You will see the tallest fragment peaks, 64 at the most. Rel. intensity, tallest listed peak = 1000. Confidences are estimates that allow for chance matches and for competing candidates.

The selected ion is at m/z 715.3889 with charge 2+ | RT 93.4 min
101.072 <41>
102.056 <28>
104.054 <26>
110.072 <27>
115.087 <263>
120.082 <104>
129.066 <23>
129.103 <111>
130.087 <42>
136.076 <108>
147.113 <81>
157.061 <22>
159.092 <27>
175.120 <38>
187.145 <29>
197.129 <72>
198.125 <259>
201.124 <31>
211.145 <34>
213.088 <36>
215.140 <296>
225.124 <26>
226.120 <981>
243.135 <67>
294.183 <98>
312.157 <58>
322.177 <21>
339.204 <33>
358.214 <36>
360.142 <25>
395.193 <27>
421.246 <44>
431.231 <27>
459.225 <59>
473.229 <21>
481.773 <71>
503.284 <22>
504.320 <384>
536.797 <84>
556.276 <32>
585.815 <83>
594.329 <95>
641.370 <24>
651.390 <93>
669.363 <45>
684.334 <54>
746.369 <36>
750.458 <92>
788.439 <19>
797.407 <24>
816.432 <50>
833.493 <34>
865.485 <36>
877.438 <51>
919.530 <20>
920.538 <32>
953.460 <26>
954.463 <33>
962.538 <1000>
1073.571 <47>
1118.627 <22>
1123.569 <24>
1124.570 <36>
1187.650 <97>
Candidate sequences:
#1 Q[Deamidated]LPQPDVFPLFK (secure)
Elemental formula: C70H104N14O18; Precursor mass error: -1.4 ppm; Explained intensity: 79%; Bond coverage: 8 of 11; Taxon: Homo sapiens; Neutral mass: 1428.763 Da; Residues whose order the peaks leave open: Q1-L2, P3-Q4, P9-L10
Explained peaks: {"962.54": "y8", "226.12": "int PQ", "504.32": "y4", "215.14": "a2", "198.13": "int PQ-CO", "129.10": "y1-H2O", "120.08": "Imm-F", "294.18": "y2", "1187.65": "y10", "594.33": "y10 2+", "651.39": "y5", "750.46": "y6", "536.80": "y9-H2O 2+", "585.82": "y10-NH3 2+", "147.11": "y1", "481.77": "y8 2+", "243.14": "b2", "459.23": "int PDVF", "312.16": "int PDV", "684.33": "int PQPDVF", "1073.57": "y9-NH3", "669.36": "int PDVFPL", "130.09": "y1-NH3", "101.07": "Imm-Q", "213.09": "int PD", "358.21": "int FPL", "865.49": "y7", "211.15": "int LP", "339.20": "int LPQ", "556.28": "int PDVFP", "102.06": "a1", "225.12": "b2-H2O", "322.18": "b3-H2O"}

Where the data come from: The sample was obtained from Homo sapiens. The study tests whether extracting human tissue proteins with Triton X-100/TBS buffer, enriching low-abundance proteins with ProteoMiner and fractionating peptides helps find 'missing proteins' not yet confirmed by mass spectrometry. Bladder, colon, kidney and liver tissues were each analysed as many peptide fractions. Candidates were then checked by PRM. Fragmentation: HCD.